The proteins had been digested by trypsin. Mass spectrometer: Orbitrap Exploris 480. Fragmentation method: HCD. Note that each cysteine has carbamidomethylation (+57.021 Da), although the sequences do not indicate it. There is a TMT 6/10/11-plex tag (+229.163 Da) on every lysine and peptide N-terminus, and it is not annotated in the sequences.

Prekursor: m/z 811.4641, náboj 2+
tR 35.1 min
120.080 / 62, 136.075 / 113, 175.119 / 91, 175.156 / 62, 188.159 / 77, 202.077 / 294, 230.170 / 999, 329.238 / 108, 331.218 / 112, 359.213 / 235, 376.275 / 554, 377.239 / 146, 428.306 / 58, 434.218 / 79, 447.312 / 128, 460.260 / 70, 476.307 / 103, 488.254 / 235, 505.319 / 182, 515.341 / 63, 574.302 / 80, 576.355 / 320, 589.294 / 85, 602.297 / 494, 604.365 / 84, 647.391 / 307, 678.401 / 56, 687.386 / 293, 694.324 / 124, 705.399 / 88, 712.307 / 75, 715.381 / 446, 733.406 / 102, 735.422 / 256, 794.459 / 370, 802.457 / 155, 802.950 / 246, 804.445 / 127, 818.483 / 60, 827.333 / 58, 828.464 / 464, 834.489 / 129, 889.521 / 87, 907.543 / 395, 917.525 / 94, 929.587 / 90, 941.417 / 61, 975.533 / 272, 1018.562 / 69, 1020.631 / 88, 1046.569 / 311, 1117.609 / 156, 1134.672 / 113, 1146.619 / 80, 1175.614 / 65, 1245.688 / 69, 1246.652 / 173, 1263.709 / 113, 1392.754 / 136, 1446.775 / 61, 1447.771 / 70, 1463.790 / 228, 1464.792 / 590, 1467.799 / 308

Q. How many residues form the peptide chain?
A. It has 10 residues.

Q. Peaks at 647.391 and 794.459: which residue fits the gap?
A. Spacing 147.068 -> phenylalanine (F), residue mass 147.068.

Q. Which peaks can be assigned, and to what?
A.
Imm-F	120.080
tag ion	230.170
a1	331.218
b1	359.213
y1	376.275
a2	460.260
b2	488.254
y2	505.319
a3	574.302
y3	576.355
b3	602.297
y4	647.391
a4	687.386
b4	715.381
y5	794.459
prec-H2O²⁺	802.457
prec-NH3²⁺	802.950
b5	828.464
y6	907.543
b6	975.533
y7	1020.631
b7	1046.569
b8	1117.609
y8	1134.672
b9	1246.652
y9	1263.709

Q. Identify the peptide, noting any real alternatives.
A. EENILFAAEK 99%